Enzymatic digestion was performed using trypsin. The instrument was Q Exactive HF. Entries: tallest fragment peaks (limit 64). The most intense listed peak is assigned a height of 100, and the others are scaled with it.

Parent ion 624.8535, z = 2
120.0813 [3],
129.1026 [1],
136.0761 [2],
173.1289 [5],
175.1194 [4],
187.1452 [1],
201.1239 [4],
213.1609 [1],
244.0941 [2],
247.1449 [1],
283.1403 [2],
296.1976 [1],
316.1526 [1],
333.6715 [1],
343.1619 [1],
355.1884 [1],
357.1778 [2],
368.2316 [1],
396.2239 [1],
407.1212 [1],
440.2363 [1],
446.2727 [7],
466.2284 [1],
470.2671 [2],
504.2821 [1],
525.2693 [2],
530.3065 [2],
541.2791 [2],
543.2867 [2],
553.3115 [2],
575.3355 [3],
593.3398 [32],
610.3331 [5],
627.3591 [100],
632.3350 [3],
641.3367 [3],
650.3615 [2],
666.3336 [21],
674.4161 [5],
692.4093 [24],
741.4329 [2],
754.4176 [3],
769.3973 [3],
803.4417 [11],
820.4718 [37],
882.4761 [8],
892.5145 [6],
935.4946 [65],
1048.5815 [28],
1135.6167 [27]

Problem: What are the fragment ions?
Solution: 120.0813 Imm-F | 173.1289 a2 | 175.1194 y1 | 201.1239 b2 | 244.0941 internal DQ | 247.1449 internal VF | 296.1976 b3-H2O | 316.1526 internal SLD | 343.1619 internal DQV | 357.1778 internal LDQ | 446.2727 y4 | 575.3355 y5-H2O | 593.3398 y5 | 692.4093 y6 | 803.4417 b7 | 820.4718 y7 | 935.4946 y8 | 1048.5815 y9 | 1135.6167 y10

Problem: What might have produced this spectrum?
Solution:
- LSLDQVFSIAR (0.99)

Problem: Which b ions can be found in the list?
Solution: b2 and b7.

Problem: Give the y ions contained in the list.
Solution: y1, y4, y5, y6, y7, y8, y9 and y10.